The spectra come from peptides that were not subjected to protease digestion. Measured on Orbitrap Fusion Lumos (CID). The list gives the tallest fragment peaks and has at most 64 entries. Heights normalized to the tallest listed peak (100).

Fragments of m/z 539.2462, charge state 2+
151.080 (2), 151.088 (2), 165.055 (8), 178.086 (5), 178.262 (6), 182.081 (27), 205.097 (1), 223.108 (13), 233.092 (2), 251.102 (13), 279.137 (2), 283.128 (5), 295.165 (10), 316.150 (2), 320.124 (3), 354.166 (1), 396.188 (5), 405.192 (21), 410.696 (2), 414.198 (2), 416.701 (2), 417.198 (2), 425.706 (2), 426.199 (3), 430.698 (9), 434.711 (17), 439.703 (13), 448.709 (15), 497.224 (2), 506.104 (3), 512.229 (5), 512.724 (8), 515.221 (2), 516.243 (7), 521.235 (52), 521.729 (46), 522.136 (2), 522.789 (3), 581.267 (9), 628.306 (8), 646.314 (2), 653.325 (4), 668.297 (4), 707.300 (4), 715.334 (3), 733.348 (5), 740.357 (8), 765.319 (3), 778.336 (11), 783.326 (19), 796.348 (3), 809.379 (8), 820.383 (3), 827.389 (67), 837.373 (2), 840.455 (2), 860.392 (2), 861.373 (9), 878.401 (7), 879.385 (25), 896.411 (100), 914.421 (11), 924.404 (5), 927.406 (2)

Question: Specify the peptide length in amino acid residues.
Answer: The peptide has 9 residues.

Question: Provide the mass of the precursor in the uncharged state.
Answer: Subtract 1.00728 from the m/z and multiply the result by 2: 1076.478 Da.

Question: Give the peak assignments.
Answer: 182.081 = y1 +Y; 295.165 = y2 +L; 497.224 = y4 +SD; 653.325 = y5 +R; 740.357 = y6 +S; 827.389 = y7 +S; 414.198 = y7(2+); 914.421 = y8 +S; 251.102 = b2 +YS; 581.267 = b5 +SSR; 668.297 = b6 +S; 783.326 = b7 +D; 896.411 = b8 +L; 448.709 = b8(2+); 809.379 = y7-H2O; 405.192 = y7-H2O(2+); 233.092 = b2-H2O; 320.124 = b3-H2O; 765.319 = b7-H2O; 878.401 = b8-H2O; 879.385 = b8-NH3; 439.703 = b8-H2O(2+); 223.108 = a2; 316.150 = internal-SDL

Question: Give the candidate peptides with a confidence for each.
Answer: YSSSRSDLY, confident